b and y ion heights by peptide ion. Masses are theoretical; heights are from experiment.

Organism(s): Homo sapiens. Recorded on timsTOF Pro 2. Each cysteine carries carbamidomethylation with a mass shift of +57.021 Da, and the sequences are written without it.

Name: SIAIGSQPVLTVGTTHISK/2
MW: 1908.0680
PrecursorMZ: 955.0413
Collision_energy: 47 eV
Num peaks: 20
272.160 50 b3
347.229 43 y3
385.245 100 b4
442.266 68 b5
484.288 8 y4
529.298 44 b6
585.336 50 y5
657.357 91 b7
686.383 69 y6
743.405 76 y7
754.409 74 b8
842.473 64 y8
853.478 53 b9
943.521 66 y9
966.562 45 b10
1056.605 8 y10
1067.609 42 b11
1155.673 35 y11
1252.726 47 y12
1524.838 69 y15

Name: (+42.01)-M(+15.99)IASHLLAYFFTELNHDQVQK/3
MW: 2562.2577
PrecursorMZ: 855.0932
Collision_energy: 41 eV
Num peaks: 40
275.171 75 y2
303.137 71 b2
374.174 62 b3
377.696 55 y6^2
461.206 49 b4
491.259 44 y8^2
502.298 42 y4
529.771 42 b9^2
598.265 53 b5
603.305 51 b10^2
606.304 41 y10^2
617.325 35 y5
679.839 100 y11^2
711.349 76 b6
753.373 57 y12^2
754.384 83 y6
824.433 72 b7
834.904 66 y13^2
848.426 39 b14^2
868.427 27 y7
870.423 36 y14^2
895.471 38 b8
905.448 64 b15^2
926.965 46 y15^2
981.511 22 y8
983.507 33 y16^2
1031.491 44 b17^2
1052.036 56 y17^2
1058.534 35 b9
1095.520 48 b18^2
1095.553 91 y18^2
1110.554 30 y9
1131.071 45 y19^2
1145.054 5 b19^2
1187.613 45 y20^2
1205.602 15 b10
1209.083 31 b20^2
1211.601 11 y10
1352.671 15 b11
1358.670 11 y11

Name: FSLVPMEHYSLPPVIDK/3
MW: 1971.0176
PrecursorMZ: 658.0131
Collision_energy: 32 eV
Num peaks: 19
262.140 36 y2
348.192 20 b3
375.224 39 y3
447.260 21 b4
571.345 33 y5
584.822 33 y10^2
649.343 45 y11^2
668.398 38 y6
763.390 100 y13^2
781.482 15 y7
804.396 34 b7
812.924 50 y14^2
868.514 25 y8
869.466 43 y15^2
912.982 53 y16^2
913.463 52 b16^2
1031.577 15 y9
1168.636 13 y10
1525.772 9 y13